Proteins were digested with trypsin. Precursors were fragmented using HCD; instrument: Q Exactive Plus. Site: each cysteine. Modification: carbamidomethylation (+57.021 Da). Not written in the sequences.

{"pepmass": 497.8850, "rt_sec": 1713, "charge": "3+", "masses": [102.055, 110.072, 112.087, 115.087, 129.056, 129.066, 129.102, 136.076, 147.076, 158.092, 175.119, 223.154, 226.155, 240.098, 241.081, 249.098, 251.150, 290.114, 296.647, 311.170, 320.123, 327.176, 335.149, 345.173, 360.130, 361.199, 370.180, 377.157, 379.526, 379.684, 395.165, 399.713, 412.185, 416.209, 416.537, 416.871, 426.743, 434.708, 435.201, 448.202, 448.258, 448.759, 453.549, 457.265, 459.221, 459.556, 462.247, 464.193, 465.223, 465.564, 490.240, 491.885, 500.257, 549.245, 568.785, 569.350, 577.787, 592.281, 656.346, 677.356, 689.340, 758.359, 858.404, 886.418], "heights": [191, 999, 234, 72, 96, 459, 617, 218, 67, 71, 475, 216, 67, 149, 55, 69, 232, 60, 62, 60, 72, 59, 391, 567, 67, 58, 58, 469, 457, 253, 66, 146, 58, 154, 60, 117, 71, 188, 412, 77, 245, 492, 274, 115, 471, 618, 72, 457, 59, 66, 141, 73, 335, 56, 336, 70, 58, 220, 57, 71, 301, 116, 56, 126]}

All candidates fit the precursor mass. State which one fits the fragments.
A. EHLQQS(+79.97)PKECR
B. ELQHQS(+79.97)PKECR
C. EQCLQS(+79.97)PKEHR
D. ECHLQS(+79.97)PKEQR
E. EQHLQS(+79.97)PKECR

Option E, EQHLQS(+79.97)PKECR. b and y ions with a match: 7 for A, 7 for B, 1 for C, 1 for D and 9 for E.

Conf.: very high, 99%
What each peak is:
110.072 imm. H
345.173 y5++
175.119 y1
377.157 b3-H2O
464.193 y3
335.149 y2
568.785 y9-H3PO4++
500.257 y8-H3PO4++
689.340 y5
379.684 y6-H3PO4++
112.087 imm. R-NH3
251.150 internal-HL
592.281 y4
223.154 internal-HL-CO
102.055 a1
240.098 b2-H2O
490.240 b4-H2O
886.418 y7-H3PO4
758.359 y6-H3PO4
491.885 p-H2O+++
158.092 y1-NH3
226.155 internal-PK
395.165 b3
296.647 y4++
465.223 p-H3PO4+++
412.185 y9+++
549.245 y8++
241.081 b2-NH3